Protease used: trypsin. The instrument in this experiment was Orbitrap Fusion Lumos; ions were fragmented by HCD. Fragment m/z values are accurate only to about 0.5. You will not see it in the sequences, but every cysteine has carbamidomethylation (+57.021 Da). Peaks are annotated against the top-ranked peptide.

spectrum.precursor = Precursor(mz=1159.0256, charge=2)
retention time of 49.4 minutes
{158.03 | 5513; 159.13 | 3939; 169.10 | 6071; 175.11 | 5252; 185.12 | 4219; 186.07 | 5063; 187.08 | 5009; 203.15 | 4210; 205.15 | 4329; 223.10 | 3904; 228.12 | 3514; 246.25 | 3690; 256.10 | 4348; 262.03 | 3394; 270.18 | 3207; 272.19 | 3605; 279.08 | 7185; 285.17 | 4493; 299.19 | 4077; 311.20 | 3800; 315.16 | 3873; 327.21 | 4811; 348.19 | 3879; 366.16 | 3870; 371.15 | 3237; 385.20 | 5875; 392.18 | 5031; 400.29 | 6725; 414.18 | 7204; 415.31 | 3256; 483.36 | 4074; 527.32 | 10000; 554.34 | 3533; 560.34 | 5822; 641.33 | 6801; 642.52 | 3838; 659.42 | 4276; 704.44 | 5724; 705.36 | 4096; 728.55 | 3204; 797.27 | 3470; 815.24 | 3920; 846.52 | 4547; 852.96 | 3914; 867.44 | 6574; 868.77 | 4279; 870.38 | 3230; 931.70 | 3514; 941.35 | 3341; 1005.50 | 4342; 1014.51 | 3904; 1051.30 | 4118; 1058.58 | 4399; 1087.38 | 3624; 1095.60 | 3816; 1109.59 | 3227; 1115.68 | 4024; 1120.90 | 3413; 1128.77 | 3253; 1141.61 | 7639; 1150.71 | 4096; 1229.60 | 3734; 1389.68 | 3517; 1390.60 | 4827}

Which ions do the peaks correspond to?
246.25 (y2), 400.29 (y4), 560.34 (y5), 704.44 (y7), 867.44 (y8), 1014.51 (y9), 1229.60 (y11), 1389.68 (y12), 186.07 (b2), 285.17 (b3), 414.18 (b4), 815.24 (b8), 169.10 (b2-NH3), 158.03 (a2)

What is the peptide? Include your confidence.
NAVEDAQSICTNFYGSCPGVK
Estimated confidence: 99%
Competing matches: none in contention

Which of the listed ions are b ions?
b2, b3, b4 and b8.

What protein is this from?
Protein-serine/threonine kinase (TB927.1.1000, Q4GZB8), residues 246 to 266.